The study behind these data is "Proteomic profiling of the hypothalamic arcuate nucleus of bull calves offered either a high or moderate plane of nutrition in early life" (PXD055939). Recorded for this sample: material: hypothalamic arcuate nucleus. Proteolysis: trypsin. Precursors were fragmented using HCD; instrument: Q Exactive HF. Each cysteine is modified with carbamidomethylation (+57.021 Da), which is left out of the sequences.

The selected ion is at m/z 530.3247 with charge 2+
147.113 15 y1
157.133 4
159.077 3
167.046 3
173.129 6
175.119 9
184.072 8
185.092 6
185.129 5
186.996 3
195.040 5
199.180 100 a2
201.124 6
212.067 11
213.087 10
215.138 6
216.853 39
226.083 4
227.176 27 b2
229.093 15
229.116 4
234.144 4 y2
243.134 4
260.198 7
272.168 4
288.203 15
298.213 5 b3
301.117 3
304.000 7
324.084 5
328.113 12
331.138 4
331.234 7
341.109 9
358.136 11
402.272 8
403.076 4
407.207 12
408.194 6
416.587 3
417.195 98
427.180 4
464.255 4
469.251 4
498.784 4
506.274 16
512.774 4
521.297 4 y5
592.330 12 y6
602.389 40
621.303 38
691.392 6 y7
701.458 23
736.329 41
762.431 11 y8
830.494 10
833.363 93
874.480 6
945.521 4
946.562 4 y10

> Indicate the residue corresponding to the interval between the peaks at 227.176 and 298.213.
A residue mass of 71.037, that of alanine (A), matches the observed gap of 71.037.

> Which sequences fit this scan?
#1 ILAAVASSISK (confidence 99%)